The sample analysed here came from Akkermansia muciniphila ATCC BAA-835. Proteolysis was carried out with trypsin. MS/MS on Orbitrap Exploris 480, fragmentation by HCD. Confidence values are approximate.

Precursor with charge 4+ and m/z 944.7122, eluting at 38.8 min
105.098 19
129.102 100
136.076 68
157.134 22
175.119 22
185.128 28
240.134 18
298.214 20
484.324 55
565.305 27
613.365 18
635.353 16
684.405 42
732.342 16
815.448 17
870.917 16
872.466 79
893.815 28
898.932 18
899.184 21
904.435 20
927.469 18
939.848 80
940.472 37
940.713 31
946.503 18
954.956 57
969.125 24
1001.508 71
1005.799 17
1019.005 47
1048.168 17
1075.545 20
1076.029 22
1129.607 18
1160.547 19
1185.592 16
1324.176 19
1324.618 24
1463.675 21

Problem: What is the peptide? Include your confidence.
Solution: ALLAEHQYTSAYDYLKTAEEGYEKEGMAEPLVR (prob. 99%)

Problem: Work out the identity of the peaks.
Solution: 175.119 y1; 484.324 y4; 613.365 y5; 684.405 y6; 815.448 y7; 872.466 y8; 1001.508 y9; 1129.607 y10; 565.305 y10++; 904.435 y16++; 954.956 y17++; 1019.005 y18++; 1075.545 y19++; 185.128 b2; 298.214 b3; 635.353 b6; 1185.592 b11; 1463.675 b13; 732.342 b13++; 1076.029 b19-H2O++; 157.134 a2; 136.076 imm(Y)

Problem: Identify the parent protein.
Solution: Tetratricopeptide TPR_2 repeat protein (Amuc_1716, B2UMH8), residues 149 to 181.